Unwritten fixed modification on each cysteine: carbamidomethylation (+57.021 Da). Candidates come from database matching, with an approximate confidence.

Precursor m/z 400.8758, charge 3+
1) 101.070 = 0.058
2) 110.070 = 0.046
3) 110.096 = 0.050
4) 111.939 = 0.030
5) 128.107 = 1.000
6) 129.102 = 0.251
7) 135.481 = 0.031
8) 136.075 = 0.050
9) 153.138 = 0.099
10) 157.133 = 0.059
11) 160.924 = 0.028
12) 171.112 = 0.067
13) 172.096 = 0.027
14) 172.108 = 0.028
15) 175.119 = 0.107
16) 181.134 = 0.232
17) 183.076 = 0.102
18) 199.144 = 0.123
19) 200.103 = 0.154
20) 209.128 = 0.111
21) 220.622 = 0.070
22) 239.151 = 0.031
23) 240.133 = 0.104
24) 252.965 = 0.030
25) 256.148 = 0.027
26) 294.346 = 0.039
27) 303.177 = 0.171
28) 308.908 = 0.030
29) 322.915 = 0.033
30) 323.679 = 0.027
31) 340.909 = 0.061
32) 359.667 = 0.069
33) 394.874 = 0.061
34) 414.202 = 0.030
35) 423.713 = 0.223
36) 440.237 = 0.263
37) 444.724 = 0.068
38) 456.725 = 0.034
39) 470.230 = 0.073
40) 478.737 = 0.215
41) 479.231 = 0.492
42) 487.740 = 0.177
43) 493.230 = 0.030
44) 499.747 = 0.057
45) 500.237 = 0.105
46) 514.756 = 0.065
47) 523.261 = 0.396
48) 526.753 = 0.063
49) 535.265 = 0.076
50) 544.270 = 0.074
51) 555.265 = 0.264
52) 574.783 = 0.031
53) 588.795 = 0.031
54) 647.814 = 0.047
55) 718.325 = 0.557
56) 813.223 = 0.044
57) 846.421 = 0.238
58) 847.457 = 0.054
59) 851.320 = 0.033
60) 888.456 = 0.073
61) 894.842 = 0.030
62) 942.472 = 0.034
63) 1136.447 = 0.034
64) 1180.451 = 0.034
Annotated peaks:
ion	m/z
a1	128.107
y5	718.325
y7-NH3^2+	479.231
y8^2+	523.261
y4	555.265
y3	440.237
y6	846.421
y6^2+	423.713
y7-H2O^2+	478.737
y7^2+	487.740
y2	303.177
internal AQ	200.103
a2	199.144
b2-H2O	209.128
y1	175.119
y3^2+	220.622
y5^2+	359.667
y8-NH3^2+	514.756
p-H2O^3+	394.874
imm. Q	101.070
imm. Y	136.075
imm. H	110.070
internal AQ-CO	172.108
b5^2+	323.679
Interpretation: [+42.0106]-LAQKYDHQR
Match probability: 0.99
Modified residues: acetylation on the N-terminus
Formula: C52H81N17O16
Calculated mass: 1199.6047 Da
Error: +0.7 ppm
Share of listed intensity explained: 68%
Neutral mass: 1199.606 Da
Residues the ladder does not order: none

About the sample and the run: Source species: Homo sapiens. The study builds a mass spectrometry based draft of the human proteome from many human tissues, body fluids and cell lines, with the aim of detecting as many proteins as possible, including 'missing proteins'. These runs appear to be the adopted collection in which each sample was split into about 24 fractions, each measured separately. The protease here was trypsin. Dissociation method: HCD.